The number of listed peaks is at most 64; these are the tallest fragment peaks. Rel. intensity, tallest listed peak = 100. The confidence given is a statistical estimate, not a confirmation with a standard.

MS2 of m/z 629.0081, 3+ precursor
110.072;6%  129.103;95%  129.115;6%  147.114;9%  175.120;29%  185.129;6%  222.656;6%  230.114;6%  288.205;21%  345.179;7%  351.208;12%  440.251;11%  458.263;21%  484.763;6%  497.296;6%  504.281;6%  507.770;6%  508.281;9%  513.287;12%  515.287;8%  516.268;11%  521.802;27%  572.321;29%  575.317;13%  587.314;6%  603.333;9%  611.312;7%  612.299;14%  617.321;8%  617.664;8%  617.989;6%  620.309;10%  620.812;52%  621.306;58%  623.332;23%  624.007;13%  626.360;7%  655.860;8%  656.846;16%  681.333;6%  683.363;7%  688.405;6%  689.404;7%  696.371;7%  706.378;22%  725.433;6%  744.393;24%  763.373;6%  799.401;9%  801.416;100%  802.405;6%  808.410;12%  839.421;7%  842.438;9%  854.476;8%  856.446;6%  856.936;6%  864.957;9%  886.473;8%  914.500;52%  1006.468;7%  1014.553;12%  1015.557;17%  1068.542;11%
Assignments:
imm(R)	129.115
y1	175.120
y3++	222.656
b9++	484.763
y9++	516.268
p-NH3+++	623.332
b6	626.360
y13-H2O++	706.378
b7	725.433
y15-H2O++	799.401
y15++	808.410
b8	854.476
Peptide candidates:
1) LRGEIGVENASGEEIRR | secure, 98%
Modifications: none
Chemical formula: C77H133N27O28
Intensity explained: 15%
Measured neutral mass: 1884.002 Da
Apparently also in the isolation window: LAEVRGESPEKIASQAAK (3+), giving y1 147.114, b2 185.129, y5 504.281, y6 575.317, y7 688.405, b8 842.438, b10 1068.542

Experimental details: Sample from Acididesulfobacillus acetoxydans. Recorded for this sample: strain: DSM 29876; material: cells; medium: anoxic basal medium with glycerol and yeast extract; time: mid-exponential phase; treatment: sulfate as electron acceptor (20 mM sulfate). Enzyme: trypsin. Spectra were acquired by HCD fragmentation; the instrument was Orbitrap Exploris 480.